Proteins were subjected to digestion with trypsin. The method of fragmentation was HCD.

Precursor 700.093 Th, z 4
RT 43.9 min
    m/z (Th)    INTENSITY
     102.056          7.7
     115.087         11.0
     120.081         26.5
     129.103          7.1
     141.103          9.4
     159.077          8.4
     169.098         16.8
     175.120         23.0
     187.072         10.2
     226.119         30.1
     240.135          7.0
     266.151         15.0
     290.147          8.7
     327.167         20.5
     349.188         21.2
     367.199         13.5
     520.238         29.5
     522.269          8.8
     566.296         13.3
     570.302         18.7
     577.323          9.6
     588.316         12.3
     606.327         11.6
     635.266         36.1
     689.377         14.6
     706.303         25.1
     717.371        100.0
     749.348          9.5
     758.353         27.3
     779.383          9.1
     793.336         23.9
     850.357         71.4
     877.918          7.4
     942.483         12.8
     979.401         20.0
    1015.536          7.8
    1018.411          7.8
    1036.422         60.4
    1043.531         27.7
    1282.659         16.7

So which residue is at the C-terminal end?
Arginine, i.e. R.

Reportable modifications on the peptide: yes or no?
No.

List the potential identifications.
GRTPSAFPQTPAAPPATLGEGSADTEDR (confident)

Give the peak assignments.
102.056 immonium E, 120.081 immonium F, 141.103 PA-CO internal, 159.077 SA internal, 169.098 PA internal, 175.120 y1, 187.072 GE internal, 226.119 PQ internal, 240.135 PAA internal, 266.151 APP internal, 290.147 y2, 327.167 PQT internal, 367.199 PPAT internal, 520.238 y4, 522.269 b10²⁺, 566.296 PQTPAA internal, 570.302 b6, 635.266 y5, 689.377 a7, 706.303 y6, 717.371 b7, 749.348 y15-H2O²⁺, 758.353 y15²⁺, 793.336 y7, 850.357 y8, 877.918 y18²⁺, 942.483 b9, 979.401 y9, 1015.536 a10, 1018.411 y10-H2O, 1036.422 y10, 1043.531 b10, 1282.659 b13

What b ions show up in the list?
b6, b7, b9, b10 and b13.

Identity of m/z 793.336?
m/z 793.336 = y7; the last 7 residues (SADTEDR), charge 1+.

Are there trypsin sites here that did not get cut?
The missed-cleavage count is 1, with no cut after R2.